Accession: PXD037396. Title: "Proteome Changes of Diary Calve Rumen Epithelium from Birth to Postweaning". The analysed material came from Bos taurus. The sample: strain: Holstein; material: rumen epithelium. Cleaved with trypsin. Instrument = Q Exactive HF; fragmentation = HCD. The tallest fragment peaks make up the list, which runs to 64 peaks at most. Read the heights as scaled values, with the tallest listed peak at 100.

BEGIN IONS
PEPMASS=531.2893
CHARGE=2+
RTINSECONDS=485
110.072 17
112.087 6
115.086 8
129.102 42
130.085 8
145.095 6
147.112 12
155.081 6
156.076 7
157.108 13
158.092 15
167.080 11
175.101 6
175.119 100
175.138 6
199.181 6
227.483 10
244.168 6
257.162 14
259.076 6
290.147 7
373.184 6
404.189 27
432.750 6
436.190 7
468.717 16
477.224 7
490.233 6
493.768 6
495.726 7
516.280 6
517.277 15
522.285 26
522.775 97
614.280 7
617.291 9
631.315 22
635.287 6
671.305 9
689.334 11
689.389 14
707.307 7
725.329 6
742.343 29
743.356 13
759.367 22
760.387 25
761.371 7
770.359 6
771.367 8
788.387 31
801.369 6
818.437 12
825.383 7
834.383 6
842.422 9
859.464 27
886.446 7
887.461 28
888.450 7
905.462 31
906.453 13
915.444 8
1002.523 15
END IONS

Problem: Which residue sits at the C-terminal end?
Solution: Arginine, written R.

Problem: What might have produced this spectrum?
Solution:
1. RSEAASSVVR: almost certain, 99%

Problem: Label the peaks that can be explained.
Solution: 175.119 (y1), 522.775 (parent-NH3^2), 788.387 (b8), 905.462 (y9), 887.461 (b9), 859.464 (a9), 522.285 (parent-H2O^2), 158.092 (y1-NH3), 689.389 (y7), 257.162 (y2-NH3), 157.108 (y1-H2O), 818.437 (y8), 689.334 (b7), 671.305 (b7-H2O), 771.367 (b8-NH3), 888.450 (y9-NH3), 112.087 (imm R-NH3), 373.184 (b3)